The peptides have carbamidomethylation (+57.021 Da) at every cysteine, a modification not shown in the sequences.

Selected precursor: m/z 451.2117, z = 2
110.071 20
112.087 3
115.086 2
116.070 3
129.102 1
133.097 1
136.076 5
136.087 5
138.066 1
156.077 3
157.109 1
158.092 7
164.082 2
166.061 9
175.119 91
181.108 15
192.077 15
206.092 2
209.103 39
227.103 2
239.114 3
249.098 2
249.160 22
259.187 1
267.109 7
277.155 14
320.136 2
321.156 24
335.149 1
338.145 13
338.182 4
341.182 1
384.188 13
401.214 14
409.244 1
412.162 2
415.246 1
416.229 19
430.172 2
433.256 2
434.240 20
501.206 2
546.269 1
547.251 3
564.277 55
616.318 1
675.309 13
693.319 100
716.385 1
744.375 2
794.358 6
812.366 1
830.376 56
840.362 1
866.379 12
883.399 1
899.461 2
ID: AHEYPER (confidence 0.99)
Elemental formula: C39H56N12O13
Calculated monoisotopic mass: 900.4090 Da
Share of listed intensity explained: 72%
Bond coverage: 5 of 6
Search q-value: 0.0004
Order taken from the database: P5-E6
Interpreted peaks: 175.119 = y1 | 401.214 = y3 | 564.277 = y4 | 693.319 = y5 | 830.376 = y6 | 209.103 = b2 | 338.145 = b3 | 501.206 = b4 | 157.109 = y1-H2O | 158.092 = y1-NH3 | 384.188 = y3-NH3 | 546.269 = y4-H2O | 547.251 = y4-NH3 | 675.309 = y5-H2O | 812.366 = y6-H2O | 320.136 = b3-H2O | 181.108 = a2 | 227.103 = PE internal | 239.114 = HE-CO internal | 249.098 = HE-H2O internal | 267.109 = HE internal | 412.162 = HEY-H2O internal | 430.172 = HEY internal | 110.071 = H immonium | 112.087 = R-NH3 immonium | 136.076 = Y immonium

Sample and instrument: Proteins were digested with trypsin. MS instrument: Orbitrap Exploris 480.